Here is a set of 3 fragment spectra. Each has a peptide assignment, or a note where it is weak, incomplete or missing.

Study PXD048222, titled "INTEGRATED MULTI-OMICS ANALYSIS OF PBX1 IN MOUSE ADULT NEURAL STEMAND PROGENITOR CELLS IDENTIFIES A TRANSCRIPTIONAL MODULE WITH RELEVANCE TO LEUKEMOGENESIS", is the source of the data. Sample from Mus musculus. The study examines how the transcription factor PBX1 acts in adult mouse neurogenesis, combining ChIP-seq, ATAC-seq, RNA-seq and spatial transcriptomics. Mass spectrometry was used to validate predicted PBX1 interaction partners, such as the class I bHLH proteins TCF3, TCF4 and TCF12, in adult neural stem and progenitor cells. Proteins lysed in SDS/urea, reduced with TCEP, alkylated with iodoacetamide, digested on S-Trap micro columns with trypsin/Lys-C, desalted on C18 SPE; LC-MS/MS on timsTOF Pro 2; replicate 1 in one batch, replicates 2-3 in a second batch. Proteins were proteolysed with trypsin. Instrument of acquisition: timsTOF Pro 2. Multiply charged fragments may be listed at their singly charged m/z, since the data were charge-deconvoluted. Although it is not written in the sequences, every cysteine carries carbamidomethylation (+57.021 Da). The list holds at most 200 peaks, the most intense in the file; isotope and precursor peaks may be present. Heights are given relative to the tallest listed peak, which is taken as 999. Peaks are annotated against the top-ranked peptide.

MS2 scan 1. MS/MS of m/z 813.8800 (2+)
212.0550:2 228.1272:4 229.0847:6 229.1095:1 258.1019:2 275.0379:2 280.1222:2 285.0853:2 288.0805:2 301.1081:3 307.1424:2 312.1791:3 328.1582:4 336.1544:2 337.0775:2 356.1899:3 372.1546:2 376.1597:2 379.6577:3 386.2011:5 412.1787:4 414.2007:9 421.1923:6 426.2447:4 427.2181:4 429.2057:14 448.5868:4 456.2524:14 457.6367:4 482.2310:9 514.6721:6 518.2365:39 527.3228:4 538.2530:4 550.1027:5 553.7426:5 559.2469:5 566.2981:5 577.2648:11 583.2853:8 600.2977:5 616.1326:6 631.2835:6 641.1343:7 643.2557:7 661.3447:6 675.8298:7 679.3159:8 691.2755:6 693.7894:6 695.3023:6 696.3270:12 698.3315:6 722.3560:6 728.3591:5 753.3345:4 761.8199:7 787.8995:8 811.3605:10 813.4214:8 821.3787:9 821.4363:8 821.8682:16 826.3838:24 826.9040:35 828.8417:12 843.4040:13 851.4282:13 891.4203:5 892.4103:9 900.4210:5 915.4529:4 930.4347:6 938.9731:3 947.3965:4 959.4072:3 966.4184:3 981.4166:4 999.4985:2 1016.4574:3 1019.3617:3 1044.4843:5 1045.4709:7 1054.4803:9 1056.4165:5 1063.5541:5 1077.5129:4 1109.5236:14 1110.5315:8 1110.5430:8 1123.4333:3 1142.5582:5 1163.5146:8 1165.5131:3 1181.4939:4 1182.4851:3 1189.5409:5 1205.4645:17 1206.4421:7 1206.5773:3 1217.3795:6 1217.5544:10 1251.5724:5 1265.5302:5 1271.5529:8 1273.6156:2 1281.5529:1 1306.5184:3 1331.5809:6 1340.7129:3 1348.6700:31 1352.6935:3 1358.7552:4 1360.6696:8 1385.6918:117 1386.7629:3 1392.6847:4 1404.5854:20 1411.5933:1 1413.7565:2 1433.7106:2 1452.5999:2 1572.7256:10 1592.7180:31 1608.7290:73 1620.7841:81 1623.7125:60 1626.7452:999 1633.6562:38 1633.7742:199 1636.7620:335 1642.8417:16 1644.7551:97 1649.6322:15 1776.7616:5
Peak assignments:
parent	1626.7452
y4	518.2365
y7-NH3	826.3838
b11	1109.5236
y7	843.4040
b5	482.2310
b11+i	1110.5315
b6	583.2853
b7-H2O	679.3159
y8	930.4347
y3	421.1923
y9	1044.4843
b12-NH3	1189.5409
b12	1206.5773
y2	307.1424
Putative IDs:
1) GHSSLTNSPLDPNCK: about even, 60%

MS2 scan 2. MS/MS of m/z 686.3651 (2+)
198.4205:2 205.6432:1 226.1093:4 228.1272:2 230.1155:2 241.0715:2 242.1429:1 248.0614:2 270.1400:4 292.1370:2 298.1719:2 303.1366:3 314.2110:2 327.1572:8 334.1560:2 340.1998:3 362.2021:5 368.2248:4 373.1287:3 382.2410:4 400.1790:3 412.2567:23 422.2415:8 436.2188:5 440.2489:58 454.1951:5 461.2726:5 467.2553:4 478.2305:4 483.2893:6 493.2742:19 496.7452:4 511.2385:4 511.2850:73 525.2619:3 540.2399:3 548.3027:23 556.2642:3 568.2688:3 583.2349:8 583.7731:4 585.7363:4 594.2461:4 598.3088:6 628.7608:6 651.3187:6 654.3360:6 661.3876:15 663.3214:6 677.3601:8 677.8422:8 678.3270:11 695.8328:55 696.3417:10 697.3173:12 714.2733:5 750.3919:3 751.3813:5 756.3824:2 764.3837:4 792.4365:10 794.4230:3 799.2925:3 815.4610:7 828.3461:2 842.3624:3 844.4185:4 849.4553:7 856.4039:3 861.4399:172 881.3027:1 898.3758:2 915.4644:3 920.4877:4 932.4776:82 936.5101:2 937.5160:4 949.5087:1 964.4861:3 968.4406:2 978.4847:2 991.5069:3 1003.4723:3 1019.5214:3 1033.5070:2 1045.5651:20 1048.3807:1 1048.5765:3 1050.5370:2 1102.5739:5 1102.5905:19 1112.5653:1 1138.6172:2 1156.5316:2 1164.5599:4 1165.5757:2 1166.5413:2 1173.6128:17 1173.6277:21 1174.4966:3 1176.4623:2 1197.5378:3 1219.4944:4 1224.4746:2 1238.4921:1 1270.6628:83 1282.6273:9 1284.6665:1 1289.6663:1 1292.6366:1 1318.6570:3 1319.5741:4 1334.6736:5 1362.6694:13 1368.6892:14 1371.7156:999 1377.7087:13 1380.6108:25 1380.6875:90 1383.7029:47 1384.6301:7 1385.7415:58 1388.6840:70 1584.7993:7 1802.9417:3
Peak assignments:
parent	1371.7156
y8	861.4399
y13	1270.6628
y9	932.4776
b6	511.2850
b5	440.2489
a5	412.2567
y12	1173.6277
y10	1045.5651
y11	1102.5905
b6-H2O	493.2742
b5-H2O	422.2415
parent-NH3^2	677.8422
parent-H2O^2	677.3601
a6	483.2893
y4	436.2188
y7	764.3837
b3	270.1400
y8-NH3	844.4185
y9-NH3	915.4644
b10	936.5101
Putative IDs:
1) TPAGLAPTNLSSSR: highly likely, 90%
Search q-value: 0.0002 | Residues the ladder does not order: T8-L10, S11-R14

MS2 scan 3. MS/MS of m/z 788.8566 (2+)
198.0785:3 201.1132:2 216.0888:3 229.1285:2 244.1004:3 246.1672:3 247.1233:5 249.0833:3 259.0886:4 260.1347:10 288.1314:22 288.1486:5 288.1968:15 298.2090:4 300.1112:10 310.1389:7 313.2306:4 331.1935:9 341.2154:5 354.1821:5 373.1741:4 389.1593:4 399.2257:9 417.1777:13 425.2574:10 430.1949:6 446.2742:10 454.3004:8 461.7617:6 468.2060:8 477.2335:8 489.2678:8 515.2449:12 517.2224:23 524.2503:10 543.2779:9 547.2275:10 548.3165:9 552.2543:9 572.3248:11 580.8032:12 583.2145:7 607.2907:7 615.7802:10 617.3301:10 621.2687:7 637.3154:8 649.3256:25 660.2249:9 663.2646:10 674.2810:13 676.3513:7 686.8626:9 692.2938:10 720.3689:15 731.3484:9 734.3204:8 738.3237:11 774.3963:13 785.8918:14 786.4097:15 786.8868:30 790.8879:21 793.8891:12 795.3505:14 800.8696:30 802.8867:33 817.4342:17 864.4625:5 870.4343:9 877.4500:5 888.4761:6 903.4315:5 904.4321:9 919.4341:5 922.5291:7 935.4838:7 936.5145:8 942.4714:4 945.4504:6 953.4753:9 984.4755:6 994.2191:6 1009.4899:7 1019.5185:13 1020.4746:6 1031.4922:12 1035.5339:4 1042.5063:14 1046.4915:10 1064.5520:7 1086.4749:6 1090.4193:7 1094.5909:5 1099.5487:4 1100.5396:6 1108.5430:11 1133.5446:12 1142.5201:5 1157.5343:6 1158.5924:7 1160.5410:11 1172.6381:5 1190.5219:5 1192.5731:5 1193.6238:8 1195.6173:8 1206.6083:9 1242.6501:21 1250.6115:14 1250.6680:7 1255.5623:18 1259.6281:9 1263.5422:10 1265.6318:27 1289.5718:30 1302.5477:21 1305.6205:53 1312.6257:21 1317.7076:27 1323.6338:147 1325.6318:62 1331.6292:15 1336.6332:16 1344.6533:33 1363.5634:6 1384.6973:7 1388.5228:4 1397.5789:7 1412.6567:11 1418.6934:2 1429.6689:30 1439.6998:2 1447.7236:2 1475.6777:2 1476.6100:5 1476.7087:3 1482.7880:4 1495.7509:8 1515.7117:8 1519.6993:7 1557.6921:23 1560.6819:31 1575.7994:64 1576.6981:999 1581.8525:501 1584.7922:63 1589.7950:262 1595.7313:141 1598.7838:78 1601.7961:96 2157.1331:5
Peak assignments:
parent	1576.6981
y10	1289.5718
b2	288.1314
y6	774.3963
b3	417.1777
b5	674.2810
y8	1031.4922
y9	1160.5410
y4	572.3248
y11^2	738.3237
y3	425.2574
a2	260.1347
y7	903.4315
y9-H2O	1142.5201
y11	1475.6777
Putative IDs:
1) TWEEQEDSFHLR: highly likely, 90%
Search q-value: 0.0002 | Residues the ladder does not order: D7-S8, H10-R12